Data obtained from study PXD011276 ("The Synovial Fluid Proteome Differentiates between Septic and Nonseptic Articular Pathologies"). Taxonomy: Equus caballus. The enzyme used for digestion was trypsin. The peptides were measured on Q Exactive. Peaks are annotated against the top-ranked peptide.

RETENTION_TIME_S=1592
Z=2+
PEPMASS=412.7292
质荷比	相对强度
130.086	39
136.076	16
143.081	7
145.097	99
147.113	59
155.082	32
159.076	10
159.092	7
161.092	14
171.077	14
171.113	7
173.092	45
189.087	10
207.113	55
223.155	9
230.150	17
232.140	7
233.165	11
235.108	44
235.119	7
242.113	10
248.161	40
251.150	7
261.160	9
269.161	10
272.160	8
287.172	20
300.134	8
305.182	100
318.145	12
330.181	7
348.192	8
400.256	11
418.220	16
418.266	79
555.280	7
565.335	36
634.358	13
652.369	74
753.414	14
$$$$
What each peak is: 147.11 [y1], 248.16 [y2], 305.18 [y3], 418.27 [y4], 565.34 [y5], 652.37 [y6], 753.41 [y7], 173.09 [b2], 130.09 [y1-17], 230.15 [y2-18], 287.17 [y3-18], 400.26 [y4-18], 634.36 [y6-18], 155.08 [b2-18], 242.11 [b3-18], 145.10 [a2], 159.08 [internal-GT], 161.09 [internal-TS-28], 171.08 [internal-TS-18], 171.11 [internal-LG], 189.09 [internal-TS], 207.11 [internal-SF-28], 233.17 [internal-FL-28], 235.11 [internal-SF], 261.16 [internal-FL], 272.16 [internal-LGT], 330.18 [internal-SFL-18], 348.19 [internal-SFL]
Candidate: ATSFLGTK
Confidence: 99%
Mods: none; Elemental formula: C37H61N9O12; Theoretical neutral mass: 823.4440 Da; Error: -0.1 ppm; Intensity explained: 89%; Source protein: C4a anaphylatoxin (LOC100059239, A0A9L0R7H5); Species: Equus caballus; Measured neutral mass: 823.444 Da